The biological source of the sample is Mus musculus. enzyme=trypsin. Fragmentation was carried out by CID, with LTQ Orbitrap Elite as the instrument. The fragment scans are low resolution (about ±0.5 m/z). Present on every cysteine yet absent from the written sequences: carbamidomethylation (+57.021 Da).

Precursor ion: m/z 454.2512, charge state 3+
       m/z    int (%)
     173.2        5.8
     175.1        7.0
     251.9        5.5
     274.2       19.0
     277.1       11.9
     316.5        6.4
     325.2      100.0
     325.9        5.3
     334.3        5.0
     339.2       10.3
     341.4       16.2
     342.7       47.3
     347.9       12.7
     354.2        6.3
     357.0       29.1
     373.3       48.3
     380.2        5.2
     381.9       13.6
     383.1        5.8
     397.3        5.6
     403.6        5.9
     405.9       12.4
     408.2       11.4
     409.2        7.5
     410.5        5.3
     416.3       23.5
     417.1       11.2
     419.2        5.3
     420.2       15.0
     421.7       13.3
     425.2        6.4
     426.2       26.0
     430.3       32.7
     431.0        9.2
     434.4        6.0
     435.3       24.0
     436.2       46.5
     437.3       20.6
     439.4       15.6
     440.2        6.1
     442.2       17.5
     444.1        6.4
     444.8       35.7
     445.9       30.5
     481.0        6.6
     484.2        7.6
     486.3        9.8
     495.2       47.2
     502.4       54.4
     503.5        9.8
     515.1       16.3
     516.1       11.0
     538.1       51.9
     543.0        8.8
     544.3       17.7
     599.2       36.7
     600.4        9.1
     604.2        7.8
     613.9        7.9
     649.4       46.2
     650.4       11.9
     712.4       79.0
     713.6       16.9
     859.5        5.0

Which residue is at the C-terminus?
Residue: arginine (R).

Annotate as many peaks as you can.
ion	m/z
y4	502.4
y3	373.3
b9++	495.2
b8++	430.3
b4-H2O	426.2
a4	416.3
y2 or b2	274.2
b10++ or y10++	544.3
y4 isotope	503.5
y7++	431.0
y1	175.1
b4	444.1
b8	859.5

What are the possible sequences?
CLAVGMVKEVVR
Confidence: 0.98

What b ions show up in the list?
b4, b8 and b9.